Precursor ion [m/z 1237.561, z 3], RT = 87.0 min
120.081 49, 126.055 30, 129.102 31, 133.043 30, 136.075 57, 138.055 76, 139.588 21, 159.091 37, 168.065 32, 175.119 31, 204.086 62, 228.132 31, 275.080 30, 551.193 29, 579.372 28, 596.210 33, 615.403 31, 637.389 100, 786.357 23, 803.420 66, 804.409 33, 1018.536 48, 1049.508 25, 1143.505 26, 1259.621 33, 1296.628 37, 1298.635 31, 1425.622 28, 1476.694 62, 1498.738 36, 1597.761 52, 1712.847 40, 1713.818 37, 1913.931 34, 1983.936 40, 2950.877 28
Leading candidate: GTC[+57.0215]NYYANSYSFWLATVDVSDMFSKPQ[+0.9840]SETLK [more likely than not]
Peak assignments:
120.081 49 [imm. F], 126.055 30 [unknown], 129.102 31 [y1-H2O], 133.043 30 [imm. C(cam)], 136.075 57 [imm. Y], 138.055 76 [unknown], 139.588 21 [unknown], 159.091 37 [imm. W], 168.065 32 [unknown], 175.119 31 [unknown], 204.086 62 [unknown], 228.132 31 [unknown], 275.080 30 [unknown], 551.193 29 [unknown], 579.372 28 [unknown], 596.210 33 [b5], 615.403 31 [unknown], 637.389 100 [unknown], 786.357 23 [unknown], 803.420 66 [y7], 804.409 33 [unknown], 1018.536 48 [y9], 1049.508 25 [unknown], 1143.505 26 [unknown], 1259.621 33 [unknown], 1296.628 37 [y11], 1298.635 31 [unknown], 1425.622 28 [unknown], 1476.694 62 [y26++], 1498.738 36 [y13], 1597.761 52 [y14], 1712.847 40 [unknown], 1713.818 37 [unknown], 1913.931 34 [unknown], 1983.936 40 [y18], 2950.877 28 [unknown]

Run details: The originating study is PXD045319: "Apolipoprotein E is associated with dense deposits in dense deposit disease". Sample from Homo sapiens. The sample: material: laser-microdissected glomeruli (FFPE kidney biopsy). The protein sample was treated with trypsin for digestion.